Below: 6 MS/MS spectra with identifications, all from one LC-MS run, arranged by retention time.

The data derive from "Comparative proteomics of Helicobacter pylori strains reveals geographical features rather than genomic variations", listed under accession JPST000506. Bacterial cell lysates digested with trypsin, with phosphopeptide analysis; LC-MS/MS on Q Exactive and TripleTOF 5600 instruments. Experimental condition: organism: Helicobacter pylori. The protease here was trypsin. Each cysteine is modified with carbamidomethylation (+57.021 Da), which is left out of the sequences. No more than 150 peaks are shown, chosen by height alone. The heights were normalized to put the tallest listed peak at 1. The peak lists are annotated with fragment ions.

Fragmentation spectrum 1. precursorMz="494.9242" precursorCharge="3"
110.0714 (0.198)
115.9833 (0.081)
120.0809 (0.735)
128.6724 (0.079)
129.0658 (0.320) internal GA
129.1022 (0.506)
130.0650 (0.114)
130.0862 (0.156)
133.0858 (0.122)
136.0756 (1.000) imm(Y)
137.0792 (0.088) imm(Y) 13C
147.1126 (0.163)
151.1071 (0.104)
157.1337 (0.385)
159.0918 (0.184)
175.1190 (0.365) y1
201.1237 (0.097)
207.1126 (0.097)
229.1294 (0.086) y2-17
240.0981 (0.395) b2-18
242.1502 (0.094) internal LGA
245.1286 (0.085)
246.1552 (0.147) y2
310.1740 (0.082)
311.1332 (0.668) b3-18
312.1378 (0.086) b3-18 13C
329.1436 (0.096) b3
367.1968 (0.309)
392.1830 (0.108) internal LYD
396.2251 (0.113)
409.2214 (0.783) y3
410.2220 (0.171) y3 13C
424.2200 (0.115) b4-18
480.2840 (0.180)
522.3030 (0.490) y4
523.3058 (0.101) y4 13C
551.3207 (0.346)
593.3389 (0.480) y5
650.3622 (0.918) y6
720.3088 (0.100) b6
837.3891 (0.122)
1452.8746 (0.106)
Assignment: EQALYDLGALYAR 0.99
Monoisotopic mass: 1481.7514 Da | Precursor mass error: -0.5 ppm | Explained intensity: 60% | Observed mass: 1481.751 Da

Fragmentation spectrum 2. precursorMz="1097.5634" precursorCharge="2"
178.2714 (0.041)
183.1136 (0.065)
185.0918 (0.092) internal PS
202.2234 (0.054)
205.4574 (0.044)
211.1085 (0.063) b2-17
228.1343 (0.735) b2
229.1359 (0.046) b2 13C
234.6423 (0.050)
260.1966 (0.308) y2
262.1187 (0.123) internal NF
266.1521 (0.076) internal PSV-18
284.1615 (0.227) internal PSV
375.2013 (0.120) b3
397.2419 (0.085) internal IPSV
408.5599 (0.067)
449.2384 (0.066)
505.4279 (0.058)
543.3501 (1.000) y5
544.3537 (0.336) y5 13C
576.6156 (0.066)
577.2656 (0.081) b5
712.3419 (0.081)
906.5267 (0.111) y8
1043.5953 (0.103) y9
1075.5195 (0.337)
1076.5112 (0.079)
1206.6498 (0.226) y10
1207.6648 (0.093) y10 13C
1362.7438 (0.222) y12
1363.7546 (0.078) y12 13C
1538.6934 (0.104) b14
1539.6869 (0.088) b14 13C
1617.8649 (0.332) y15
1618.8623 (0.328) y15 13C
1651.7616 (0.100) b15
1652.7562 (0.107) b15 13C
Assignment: INFSDPSAGVYHSYIPSVLK 0.99
Monoisotopic mass: 2193.1106 Da | Precursor mass error: +0.7 ppm | Explained intensity: 84% | Observed mass: 2193.112 Da

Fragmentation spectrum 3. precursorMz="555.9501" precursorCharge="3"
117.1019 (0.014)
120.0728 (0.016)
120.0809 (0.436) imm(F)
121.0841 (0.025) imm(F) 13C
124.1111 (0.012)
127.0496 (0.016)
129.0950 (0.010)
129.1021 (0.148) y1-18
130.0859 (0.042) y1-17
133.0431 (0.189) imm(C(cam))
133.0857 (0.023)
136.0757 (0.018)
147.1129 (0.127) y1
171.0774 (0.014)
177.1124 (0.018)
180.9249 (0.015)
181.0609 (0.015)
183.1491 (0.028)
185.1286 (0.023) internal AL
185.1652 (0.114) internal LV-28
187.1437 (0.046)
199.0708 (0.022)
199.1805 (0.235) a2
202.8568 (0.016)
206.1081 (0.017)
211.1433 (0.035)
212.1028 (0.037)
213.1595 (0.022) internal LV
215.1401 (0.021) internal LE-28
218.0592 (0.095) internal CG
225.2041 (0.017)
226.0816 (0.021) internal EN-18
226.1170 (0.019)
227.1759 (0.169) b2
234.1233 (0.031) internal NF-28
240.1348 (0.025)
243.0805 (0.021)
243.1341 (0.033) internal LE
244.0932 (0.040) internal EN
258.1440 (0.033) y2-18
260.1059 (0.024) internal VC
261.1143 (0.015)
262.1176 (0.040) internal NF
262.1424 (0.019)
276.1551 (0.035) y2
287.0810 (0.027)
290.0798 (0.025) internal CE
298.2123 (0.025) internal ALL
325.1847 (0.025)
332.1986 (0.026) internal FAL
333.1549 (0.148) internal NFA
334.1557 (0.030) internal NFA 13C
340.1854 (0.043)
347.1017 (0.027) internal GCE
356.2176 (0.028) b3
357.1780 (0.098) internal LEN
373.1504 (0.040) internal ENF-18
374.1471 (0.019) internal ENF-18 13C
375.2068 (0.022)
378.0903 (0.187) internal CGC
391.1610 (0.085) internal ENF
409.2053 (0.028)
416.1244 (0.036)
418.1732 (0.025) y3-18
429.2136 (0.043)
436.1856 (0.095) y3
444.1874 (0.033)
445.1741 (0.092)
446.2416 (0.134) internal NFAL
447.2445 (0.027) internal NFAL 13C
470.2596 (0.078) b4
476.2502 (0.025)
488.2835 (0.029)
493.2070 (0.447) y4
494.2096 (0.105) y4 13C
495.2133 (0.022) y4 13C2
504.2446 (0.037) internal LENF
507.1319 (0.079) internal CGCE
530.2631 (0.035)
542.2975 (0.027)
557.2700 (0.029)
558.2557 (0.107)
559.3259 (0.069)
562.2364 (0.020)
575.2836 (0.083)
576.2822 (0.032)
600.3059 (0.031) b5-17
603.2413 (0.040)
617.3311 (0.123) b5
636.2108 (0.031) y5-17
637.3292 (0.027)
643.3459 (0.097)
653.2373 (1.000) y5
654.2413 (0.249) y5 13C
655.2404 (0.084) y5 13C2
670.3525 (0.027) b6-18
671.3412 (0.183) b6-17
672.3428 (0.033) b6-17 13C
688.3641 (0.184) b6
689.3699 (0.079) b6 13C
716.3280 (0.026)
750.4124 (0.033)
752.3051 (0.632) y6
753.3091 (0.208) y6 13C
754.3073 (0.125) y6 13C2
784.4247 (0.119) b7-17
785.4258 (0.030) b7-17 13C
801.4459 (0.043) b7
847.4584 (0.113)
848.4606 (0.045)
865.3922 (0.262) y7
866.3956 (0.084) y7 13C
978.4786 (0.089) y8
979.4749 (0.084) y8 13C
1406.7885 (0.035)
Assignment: ILENFALLVCGCEK 0.99
Monoisotopic mass: 1664.8266 Da | Precursor mass error: +1.1 ppm | Explained intensity: 81% | Protein: GMP synthase [glutamine-hydrolyzing] (guaA, O25165) | Observed mass: 1664.828 Da

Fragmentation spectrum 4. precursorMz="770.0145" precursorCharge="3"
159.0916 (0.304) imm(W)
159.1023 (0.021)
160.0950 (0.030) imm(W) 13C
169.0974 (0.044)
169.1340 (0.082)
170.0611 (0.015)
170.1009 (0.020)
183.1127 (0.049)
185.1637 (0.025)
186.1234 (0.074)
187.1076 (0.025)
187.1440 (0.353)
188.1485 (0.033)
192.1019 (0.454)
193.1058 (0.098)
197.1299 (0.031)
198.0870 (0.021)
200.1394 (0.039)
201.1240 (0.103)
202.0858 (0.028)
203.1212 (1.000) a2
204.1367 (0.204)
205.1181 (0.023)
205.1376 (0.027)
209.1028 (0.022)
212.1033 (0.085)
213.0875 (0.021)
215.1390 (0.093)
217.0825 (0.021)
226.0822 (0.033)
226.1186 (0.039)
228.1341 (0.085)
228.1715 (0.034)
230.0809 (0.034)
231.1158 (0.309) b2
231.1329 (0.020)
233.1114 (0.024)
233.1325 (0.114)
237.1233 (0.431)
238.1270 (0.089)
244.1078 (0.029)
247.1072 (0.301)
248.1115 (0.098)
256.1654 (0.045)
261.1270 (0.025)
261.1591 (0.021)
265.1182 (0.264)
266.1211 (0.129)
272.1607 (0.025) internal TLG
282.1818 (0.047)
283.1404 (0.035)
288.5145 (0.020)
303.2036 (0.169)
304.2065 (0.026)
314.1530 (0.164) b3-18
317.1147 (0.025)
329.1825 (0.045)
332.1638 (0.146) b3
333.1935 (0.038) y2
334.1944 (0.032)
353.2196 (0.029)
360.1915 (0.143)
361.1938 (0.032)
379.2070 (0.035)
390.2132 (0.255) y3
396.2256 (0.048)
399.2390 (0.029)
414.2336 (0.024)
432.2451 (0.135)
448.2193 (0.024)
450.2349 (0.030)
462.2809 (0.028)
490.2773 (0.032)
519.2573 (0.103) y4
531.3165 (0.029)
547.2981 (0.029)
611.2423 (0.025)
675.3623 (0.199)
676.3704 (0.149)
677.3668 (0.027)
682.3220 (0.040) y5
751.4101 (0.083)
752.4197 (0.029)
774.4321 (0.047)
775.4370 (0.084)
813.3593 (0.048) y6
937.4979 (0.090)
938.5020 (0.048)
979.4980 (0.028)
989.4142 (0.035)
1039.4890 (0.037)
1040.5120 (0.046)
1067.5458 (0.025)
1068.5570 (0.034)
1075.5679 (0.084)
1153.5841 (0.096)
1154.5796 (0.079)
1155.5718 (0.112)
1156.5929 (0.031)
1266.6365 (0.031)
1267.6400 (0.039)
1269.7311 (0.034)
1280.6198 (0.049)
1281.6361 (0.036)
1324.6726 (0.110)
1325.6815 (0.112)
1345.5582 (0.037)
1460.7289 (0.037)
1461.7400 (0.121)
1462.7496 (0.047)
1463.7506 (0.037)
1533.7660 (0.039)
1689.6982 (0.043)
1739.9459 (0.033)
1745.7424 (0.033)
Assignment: MVTLGEDTSRFEEMYEGWK 0.90
Monoisotopic mass: 2307.0188 Da | Precursor mass error: +1.3 ppm | Explained intensity: 26% | Observed mass: 2307.022 Da

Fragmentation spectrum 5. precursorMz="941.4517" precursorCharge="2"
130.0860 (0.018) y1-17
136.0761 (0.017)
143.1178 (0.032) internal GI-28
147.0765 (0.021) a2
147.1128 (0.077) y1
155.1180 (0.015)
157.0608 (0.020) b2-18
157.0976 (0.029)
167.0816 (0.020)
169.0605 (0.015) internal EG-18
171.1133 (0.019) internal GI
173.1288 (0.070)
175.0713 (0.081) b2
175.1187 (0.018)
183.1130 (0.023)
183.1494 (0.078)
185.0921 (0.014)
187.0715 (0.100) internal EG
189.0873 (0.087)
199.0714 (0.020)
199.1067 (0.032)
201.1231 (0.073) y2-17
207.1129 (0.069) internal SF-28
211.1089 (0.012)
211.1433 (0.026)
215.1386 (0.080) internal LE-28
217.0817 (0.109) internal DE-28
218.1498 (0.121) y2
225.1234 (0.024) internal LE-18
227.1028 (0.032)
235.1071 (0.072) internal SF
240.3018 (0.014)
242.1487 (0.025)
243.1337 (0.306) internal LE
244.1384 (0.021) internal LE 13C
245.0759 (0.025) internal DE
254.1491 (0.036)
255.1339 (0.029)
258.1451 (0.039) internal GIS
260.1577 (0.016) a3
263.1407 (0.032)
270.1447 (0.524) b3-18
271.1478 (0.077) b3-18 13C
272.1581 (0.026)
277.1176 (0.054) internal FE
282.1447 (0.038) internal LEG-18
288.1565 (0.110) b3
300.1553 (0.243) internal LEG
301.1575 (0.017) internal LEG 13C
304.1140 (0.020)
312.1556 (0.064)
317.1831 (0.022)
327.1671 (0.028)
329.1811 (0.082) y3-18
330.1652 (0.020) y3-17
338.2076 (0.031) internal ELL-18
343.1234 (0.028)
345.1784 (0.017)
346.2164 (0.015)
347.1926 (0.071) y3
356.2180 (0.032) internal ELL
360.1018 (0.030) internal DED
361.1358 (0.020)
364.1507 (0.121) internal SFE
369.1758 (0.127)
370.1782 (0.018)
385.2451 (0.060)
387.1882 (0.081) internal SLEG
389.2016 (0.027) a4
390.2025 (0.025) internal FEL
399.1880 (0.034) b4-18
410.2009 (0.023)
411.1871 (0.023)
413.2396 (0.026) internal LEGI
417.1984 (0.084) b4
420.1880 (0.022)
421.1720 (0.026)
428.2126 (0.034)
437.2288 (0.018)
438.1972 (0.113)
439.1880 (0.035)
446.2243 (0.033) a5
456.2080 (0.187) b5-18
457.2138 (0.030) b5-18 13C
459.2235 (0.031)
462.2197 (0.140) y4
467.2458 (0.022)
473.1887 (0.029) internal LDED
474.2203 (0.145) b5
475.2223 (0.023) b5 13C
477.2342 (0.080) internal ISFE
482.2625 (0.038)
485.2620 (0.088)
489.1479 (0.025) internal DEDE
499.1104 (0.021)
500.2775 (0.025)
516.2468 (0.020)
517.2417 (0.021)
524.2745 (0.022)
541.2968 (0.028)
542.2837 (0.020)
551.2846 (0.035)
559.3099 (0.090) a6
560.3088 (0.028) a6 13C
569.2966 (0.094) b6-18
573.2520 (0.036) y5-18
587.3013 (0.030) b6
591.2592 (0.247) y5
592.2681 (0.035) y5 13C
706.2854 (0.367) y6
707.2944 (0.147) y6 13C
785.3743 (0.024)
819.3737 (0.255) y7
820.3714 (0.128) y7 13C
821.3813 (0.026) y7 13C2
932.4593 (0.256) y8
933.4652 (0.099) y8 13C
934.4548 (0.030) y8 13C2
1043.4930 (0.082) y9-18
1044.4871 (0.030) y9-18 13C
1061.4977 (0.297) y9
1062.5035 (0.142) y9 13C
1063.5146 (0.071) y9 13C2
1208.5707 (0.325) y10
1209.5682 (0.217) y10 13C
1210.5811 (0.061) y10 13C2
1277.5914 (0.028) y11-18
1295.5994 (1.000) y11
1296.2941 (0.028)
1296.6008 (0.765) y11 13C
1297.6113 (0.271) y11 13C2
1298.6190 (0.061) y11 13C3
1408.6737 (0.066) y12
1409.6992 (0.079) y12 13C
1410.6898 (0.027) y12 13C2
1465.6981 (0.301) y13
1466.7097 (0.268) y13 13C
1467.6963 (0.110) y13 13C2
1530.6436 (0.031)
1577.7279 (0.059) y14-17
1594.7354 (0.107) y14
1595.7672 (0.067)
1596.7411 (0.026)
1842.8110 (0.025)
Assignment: SSLEGISFELLDEDEAK 0.99
Monoisotopic mass: 1880.8891 Da | Precursor mass error: -0.1 ppm | Explained intensity: 84% | Protein: Protein translocase subunit SecD (secD, Q9ZJ66) | Observed mass: 1880.889 Da

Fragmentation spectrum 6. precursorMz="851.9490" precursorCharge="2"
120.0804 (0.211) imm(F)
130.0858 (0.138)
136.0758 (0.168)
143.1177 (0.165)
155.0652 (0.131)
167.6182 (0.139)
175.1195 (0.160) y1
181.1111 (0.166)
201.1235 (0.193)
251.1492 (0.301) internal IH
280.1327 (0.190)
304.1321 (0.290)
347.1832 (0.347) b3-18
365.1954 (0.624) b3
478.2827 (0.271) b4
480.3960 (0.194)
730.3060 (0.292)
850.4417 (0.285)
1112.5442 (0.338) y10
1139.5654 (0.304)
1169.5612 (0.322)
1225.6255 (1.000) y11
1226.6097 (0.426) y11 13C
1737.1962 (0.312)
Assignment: NIHIIFDEIATGFGR 0.90
Monoisotopic mass: 1701.8839 Da | Precursor mass error: -0.2 ppm | Explained intensity: 53% | Protein: Adenosylmethionine-8-amino-7-oxononanoate aminotransferase (bioA, O25627) | Observed mass: 1701.883 Da